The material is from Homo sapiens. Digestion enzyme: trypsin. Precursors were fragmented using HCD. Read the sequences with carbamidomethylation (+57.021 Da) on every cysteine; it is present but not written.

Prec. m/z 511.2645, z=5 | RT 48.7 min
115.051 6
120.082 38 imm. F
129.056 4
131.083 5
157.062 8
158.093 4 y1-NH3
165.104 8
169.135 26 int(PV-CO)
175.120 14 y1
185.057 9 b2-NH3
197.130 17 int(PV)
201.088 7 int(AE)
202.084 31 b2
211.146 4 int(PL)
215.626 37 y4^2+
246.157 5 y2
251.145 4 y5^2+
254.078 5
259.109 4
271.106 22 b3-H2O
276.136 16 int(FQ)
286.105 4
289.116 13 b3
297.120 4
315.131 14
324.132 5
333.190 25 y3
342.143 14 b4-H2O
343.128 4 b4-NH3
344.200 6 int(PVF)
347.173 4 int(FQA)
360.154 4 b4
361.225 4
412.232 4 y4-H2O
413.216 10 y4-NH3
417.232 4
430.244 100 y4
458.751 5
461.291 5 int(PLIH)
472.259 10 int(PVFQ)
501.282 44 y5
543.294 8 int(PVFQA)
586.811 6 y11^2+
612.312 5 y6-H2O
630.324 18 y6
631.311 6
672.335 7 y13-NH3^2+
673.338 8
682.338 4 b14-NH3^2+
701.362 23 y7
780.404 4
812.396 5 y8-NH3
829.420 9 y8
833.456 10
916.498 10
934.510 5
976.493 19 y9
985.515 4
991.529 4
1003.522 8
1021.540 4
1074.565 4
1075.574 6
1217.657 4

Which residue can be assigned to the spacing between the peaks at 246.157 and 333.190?
Gap of 87.033 observed, consistent with residue mass 87.032 for serine (S).

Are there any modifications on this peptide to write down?
No, none to report.

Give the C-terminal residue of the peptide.
It is arginine (R).

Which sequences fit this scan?
SNSAPLIHGLSDTSPVFQAEAPSAR
Conf.: secure, 99%

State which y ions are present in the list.
y1, y2, y3, y4, y5, y6, y7, y8, y9 and y11.

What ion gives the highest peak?
You are looking at y4 at m/z 430.244, which corresponds to the last 4 residues (PSAR), charge 1+.

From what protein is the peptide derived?
PPP2R1A-PPP2R2A-interacting phosphatase regulator 1 (PABIR1, Q96E09), residues 35 to 59.

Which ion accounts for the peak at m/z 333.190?
The signal at m/z 333.190 is annotated y3: the last 3 residues (SAR), charge 1+.